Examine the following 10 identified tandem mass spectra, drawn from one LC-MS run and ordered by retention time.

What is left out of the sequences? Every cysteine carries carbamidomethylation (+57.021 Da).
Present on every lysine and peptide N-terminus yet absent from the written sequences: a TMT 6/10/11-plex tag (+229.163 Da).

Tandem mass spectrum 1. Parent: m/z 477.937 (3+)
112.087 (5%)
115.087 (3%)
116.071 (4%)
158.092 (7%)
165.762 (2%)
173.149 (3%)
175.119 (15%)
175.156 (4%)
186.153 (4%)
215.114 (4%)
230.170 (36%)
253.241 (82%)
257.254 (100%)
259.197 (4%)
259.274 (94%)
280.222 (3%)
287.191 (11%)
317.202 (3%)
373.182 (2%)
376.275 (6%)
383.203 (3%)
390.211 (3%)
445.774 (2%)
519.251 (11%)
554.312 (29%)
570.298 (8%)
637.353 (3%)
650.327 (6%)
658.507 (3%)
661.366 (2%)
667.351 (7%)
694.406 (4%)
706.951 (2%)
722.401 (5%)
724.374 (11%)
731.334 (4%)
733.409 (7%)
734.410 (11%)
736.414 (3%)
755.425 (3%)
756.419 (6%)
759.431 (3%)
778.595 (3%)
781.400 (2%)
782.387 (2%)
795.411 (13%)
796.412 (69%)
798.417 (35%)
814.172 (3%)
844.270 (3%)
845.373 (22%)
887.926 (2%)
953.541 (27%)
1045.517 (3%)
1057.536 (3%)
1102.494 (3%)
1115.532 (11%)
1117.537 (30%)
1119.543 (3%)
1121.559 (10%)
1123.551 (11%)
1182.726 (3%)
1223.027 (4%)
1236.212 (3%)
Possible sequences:
1) KGGPDENTR	0.90
Modified residues: only the fixed ones | Formula: C54[13C]8H104N16[15N]2O20 | Theoretical neutral mass: 1430.7883 Da | Cleavages seen: 5 of 8 | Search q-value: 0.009
Ion assignments: 112.087: imm(R-NH3); 158.092: y1-NH3; 175.119: y1; 230.170: whole tag; 373.182: y3-NH3; 390.211: y3; 519.251: y4; 731.334: y6; 845.373: y8

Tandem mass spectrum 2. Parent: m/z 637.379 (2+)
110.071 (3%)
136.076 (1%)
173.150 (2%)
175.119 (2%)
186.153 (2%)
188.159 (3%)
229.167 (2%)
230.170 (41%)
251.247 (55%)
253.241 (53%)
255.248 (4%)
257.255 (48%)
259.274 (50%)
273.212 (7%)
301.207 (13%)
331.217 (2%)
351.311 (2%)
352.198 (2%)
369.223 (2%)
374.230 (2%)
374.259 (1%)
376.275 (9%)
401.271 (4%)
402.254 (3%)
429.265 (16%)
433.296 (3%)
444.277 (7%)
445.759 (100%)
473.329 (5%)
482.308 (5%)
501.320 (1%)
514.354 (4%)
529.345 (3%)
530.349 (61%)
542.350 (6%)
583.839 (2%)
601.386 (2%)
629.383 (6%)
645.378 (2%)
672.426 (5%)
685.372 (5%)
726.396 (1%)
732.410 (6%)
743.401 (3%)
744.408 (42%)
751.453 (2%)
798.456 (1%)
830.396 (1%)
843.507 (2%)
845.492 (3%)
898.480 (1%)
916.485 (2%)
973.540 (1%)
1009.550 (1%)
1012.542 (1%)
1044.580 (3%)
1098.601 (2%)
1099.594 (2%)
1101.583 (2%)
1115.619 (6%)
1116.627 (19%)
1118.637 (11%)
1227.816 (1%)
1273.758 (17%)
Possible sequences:
1) AQLSDPGK	0.99
Modified residues: only the fixed ones | Formula: C50[13C]8H98N12[15N]2O17 | Theoretical neutral mass: 1272.7443 Da | Cleavages seen: 7 of 7 | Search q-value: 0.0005
Ion assignments: 230.170: whole tag; 273.212: a1; 301.207: b1; 376.275: y1; 401.271: a2; 429.265: b2; 433.296: y2; 514.354: a3; 530.349: y3; 542.350: b3; 601.386: a4; 629.383: b4; 645.378: y4; 726.396: b5-H2O; 732.410: y5; 744.408: b5; 845.492: y6; 898.480: b7; 1273.758: precursor

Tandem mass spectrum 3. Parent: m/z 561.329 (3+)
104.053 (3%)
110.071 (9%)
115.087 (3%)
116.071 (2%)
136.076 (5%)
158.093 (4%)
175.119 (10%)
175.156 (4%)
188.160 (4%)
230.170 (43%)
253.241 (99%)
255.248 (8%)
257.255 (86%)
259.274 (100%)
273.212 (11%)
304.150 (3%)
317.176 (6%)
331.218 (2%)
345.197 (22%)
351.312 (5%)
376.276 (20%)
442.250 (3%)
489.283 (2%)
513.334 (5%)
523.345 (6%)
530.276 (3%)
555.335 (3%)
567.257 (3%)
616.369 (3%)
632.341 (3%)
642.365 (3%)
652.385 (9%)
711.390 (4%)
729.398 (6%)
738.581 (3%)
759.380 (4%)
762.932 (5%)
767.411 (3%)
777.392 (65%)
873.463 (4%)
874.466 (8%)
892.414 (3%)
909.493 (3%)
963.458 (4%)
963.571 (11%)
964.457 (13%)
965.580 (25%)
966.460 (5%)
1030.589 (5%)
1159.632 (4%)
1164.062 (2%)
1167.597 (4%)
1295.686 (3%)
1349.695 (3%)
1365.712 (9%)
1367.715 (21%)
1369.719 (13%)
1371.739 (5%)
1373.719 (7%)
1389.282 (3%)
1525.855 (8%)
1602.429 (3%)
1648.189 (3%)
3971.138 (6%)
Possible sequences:
1) GKEAADEFK	0.90
Modified residues: only the fixed ones | Formula: C67[13C]12H127N14[15N]3O22 | Theoretical neutral mass: 1680.9655 Da | Cleavages seen: 5 of 8 | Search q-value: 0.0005
Ion assignments: 230.170: whole tag; 376.276: y1; 523.345: y2; 652.385: y3; 767.411: y4; 909.493: y6; 1030.589: b6; 1159.632: b7

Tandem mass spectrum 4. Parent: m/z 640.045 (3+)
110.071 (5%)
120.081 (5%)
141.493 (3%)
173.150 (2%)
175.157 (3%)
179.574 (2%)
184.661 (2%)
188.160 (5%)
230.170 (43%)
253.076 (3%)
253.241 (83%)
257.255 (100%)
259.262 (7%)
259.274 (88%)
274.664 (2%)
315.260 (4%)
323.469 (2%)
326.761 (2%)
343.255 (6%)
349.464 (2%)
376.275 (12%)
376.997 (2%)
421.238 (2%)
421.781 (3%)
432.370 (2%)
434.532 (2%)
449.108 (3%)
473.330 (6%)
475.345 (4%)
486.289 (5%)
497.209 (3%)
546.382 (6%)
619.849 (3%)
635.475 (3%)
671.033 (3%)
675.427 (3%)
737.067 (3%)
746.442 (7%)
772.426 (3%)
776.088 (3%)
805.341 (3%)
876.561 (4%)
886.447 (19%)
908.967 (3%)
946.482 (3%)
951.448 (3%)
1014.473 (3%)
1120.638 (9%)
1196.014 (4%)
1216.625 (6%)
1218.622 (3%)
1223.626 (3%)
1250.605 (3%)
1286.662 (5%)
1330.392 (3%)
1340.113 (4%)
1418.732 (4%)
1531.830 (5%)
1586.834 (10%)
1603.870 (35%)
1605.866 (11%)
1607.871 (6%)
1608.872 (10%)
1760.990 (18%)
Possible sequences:
1) LGQENDKEAVK	0.90
Modified residues: only the fixed ones | Formula: C75[13C]12H147N18[15N]3O26 | Theoretical neutral mass: 1917.1140 Da | Cleavages seen: 6 of 10 | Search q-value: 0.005
Ion assignments: 230.170: whole tag; 315.260: a1; 343.255: b1; 376.275: y1; 475.345: y2; 546.382: y3; 675.427: y4; 886.447: b6

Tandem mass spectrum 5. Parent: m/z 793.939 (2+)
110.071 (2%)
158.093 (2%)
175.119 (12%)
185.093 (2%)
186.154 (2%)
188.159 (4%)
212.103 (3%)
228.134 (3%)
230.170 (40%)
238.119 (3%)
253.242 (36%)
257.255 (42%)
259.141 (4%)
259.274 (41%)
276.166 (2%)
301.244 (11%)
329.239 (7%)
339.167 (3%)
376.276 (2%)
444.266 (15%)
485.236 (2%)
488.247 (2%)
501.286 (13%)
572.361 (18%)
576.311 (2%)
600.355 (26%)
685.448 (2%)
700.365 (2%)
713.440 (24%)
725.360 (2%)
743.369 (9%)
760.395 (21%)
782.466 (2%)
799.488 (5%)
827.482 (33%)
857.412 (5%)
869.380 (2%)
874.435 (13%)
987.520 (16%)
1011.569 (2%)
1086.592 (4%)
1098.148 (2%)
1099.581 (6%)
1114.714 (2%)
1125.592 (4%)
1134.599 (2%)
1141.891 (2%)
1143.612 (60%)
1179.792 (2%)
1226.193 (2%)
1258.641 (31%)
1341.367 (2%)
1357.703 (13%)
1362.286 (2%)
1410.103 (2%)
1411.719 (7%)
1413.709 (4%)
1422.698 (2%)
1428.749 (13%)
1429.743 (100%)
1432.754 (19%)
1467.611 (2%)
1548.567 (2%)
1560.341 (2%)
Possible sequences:
1) VDGVLNPSATQTR	0.99
Modified residues: only the fixed ones | Formula: C64[13C]4H116N19[15N]O23 | Theoretical neutral mass: 1585.8627 Da | Cleavages seen: 9 of 12 | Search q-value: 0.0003
Ion assignments: 158.093: y1-NH3; 175.119: y1; 185.093: int(PS); 212.103: int(NP); 228.134: int(LN); 230.170: whole tag; 259.141: y2-NH3; 276.166: y2; 301.244: a1; 329.239: b1; 444.266: b2; 485.236: int(PSATQ); 488.247: y4-NH3; 501.286: b3; 572.361: a4; 576.311: y5; 600.355: b4; 685.448: a5; 713.440: b5; 743.369: y7-NH3; 760.395: y7; 799.488: a6; 827.482: b6; 857.412: y8-NH3; 874.435: y8; 987.520: y9; 1011.569: b8; 1086.592: y10; 1125.592: y11-H2O; 1143.612: y11; 1258.641: y12

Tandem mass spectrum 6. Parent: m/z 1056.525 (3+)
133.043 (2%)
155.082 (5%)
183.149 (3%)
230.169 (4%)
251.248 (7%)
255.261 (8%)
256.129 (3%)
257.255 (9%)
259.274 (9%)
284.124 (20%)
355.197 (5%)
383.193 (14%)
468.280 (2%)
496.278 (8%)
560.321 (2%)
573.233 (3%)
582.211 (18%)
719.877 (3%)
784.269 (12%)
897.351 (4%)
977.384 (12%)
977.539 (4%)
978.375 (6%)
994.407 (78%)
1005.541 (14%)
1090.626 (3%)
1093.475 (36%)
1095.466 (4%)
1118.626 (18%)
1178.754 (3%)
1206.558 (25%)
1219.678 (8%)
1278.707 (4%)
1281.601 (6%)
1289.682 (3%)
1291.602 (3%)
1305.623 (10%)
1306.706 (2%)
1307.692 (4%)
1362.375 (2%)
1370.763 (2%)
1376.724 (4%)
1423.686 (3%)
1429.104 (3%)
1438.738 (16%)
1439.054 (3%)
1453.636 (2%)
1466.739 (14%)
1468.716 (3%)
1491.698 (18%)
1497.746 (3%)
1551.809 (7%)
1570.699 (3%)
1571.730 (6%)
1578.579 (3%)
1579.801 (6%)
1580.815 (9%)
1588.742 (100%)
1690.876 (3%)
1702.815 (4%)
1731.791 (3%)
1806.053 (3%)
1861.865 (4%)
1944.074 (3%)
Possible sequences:
1) KCEEITSCLPGEVIVPISDCCSR	0.99
Modified residues: only the fixed ones | Formula: C126[13C]8H225N33[15N]2O44S4 | Theoretical neutral mass: 3166.5537 Da | Cleavages seen: 14 of 22 | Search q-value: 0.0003
Ion assignments: 133.043: imm(C(cam)); 155.082: int(PG); 230.169: whole tag; 284.124: int(PGE); 383.193: int(PGEV); 496.278: int(PGEVI); 573.233: int(PISDC); 582.211: y4; 784.269: y6; 897.351: y7; 977.384: y8-NH3; 994.407: y8; 1005.541: b4; 1090.626: a5; 1093.475: y9; 1118.626: b5; 1206.558: y10; 1219.678: b6; 1278.707: a7; 1289.682: b7-NH3; 1305.623: y11; 1306.706: b7; 1438.738: a8; 1466.739: b8; 1491.698: y13; 1571.730: y14-NH3; 1588.742: y14; 1861.865: y16

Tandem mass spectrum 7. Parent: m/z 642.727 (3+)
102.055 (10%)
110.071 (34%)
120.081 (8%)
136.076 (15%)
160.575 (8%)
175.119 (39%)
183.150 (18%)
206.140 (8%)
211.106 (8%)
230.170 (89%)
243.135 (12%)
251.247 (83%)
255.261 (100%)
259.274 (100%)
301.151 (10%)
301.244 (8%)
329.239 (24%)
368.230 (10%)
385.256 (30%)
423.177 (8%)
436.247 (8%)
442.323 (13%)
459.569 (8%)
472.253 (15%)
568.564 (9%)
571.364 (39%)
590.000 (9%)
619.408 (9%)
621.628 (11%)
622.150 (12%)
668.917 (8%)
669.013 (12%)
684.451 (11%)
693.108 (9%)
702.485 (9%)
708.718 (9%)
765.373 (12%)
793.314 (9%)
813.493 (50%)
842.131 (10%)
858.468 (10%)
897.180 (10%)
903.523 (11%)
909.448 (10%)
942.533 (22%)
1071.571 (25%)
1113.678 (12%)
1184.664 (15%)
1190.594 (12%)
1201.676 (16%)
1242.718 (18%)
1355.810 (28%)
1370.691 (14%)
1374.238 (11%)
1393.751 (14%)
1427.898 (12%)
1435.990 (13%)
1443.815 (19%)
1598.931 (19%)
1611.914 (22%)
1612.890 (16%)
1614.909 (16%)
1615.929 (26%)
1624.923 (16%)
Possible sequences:
1) VLELEEELKPLR	0.99
Modified residues: only the fixed ones | Formula: C82[13C]8H154N18[15N]2O25 | Theoretical neutral mass: 1925.1603 Da | Cleavages seen: 10 of 11 | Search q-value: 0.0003
Ion assignments: 102.055: imm(E); 175.119: y1; 230.170: whole tag; 301.244: a1; 329.239: b1; 368.230: y3-NH3; 385.256: y3; 442.323: b2; 571.364: b3; 684.451: b4; 813.493: b5; 942.533: b6; 1071.571: b7; 1113.678: y7; 1184.664: b8; 1242.718: y8; 1355.810: y9

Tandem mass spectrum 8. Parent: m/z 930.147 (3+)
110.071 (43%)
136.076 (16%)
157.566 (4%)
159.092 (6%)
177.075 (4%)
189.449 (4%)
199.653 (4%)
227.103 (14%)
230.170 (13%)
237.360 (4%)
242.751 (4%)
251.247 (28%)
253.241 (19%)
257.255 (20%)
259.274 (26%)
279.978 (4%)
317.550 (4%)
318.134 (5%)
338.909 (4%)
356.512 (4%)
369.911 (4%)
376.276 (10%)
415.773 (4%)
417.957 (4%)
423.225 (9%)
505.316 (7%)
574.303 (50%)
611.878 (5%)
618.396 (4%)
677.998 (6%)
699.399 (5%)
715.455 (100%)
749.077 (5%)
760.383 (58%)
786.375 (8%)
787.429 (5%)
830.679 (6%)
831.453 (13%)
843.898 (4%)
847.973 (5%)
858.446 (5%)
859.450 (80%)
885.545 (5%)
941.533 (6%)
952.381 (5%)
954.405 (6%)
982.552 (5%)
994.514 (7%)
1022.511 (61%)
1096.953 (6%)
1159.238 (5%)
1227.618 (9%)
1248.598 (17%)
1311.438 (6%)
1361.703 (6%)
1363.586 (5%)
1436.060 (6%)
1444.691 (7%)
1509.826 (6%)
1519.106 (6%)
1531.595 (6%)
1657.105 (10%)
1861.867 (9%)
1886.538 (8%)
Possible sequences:
1) QTDWVYPEITVMDEHPLEK	0.99
Modified residues: only the fixed ones | Formula: C121[13C]8H196N26[15N]2O38S | Theoretical neutral mass: 2787.4195 Da | Cleavages seen: 11 of 18 | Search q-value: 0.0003
Ion assignments: 110.071: imm(H); 136.076: imm(Y); 159.092: imm(W); 227.103: int(PE); 230.170: whole tag; 376.276: y1; 505.316: y2; 574.303: b3; 618.396: y3; 715.455: y4; 760.383: b4; 831.453: a5; 859.450: b5; 994.514: a6; 1022.511: b6; 1227.618: y8; 1248.598: b8; 1361.703: b9

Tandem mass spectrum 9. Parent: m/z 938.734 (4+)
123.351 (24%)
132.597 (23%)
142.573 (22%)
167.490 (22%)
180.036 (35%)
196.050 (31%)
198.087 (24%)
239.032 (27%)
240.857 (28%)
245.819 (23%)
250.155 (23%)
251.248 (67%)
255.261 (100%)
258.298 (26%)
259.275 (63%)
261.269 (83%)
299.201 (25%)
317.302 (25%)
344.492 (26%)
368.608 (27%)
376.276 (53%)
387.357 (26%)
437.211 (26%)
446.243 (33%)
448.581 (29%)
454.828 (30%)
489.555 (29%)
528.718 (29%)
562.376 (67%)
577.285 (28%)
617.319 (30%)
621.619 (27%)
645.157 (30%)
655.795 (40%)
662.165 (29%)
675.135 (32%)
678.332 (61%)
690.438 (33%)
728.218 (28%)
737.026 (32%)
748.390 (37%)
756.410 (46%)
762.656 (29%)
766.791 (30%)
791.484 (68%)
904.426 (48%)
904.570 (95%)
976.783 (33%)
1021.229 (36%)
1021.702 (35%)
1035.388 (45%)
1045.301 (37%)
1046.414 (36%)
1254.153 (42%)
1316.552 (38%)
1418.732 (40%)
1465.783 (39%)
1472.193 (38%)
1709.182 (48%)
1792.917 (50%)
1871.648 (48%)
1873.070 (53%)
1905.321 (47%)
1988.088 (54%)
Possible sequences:
1) SEMTPEELSQREQEEFNTGPLSVLTQSVK	0.90
Modified residues: only the fixed ones | Formula: C155[13C]8H265N39[15N]2O57S | Theoretical neutral mass: 3750.9028 Da | Cleavages seen: 9 of 28 | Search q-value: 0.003
Ion assignments: 376.276: y1; 446.243: b2; 562.376: y3; 577.285: b3; 678.332: b4; 690.438: y4; 791.484: y5; 904.426: b6; 904.570: y6

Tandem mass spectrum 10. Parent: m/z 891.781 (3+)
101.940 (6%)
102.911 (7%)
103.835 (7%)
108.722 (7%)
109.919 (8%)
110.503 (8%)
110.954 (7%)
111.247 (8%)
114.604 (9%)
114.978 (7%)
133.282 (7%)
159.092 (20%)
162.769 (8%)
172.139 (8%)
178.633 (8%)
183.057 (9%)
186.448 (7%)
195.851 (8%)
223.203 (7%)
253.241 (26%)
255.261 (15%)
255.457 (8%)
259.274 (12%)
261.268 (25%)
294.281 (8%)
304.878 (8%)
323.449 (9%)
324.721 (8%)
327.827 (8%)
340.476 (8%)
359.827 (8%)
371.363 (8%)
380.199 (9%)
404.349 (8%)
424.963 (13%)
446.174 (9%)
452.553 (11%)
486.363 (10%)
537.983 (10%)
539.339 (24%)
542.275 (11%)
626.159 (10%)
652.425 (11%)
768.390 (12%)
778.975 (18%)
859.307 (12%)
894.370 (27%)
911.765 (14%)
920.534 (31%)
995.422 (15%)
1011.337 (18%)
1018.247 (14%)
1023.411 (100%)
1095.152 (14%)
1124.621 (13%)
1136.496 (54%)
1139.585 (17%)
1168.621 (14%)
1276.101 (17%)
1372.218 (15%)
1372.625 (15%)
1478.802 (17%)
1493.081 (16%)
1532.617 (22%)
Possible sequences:
1) MSDESDEIWAGVGFGPNIYK	0.90
Modified residues: only the fixed ones | Formula: C115[13C]8H183N25[15N]2O37S | Theoretical neutral mass: 2672.3198 Da | Cleavages seen: 7 of 19 | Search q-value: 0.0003
Ion assignments: 159.092: imm(W); 539.339: y2; 652.425: y3; 894.370: b6; 920.534: y6; 995.422: a7; 1023.411: b7; 1124.621: y8; 1136.496: b8

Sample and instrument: Taxonomy: Mytilus galloprovincialis. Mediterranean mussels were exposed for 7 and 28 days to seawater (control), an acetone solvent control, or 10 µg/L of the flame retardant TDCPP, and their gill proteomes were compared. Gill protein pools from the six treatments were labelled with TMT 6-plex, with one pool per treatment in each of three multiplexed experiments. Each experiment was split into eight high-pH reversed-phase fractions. Gill proteins extracted in urea/thiourea/CHAPS, pooled (4 gills), acetone-precipitated, reduced, alkylated, trypsin-digested, TMT6plex-labelled, high-pH reversed-phase fractionated (8 fractions); nanoLC-MS/MS on an LTQ Orbitrap Elite. Recorded for this sample: run type: fraction series; material: gills; mixed conditions: control, solvent control (acetone) and TDCPP 10 µg/L at 7 and 28 days; extract: high pH reversed-phase peptide fraction; fraction: fraction 4. Proteolysis: trypsin. Which instrument? LTQ Orbitrap Elite.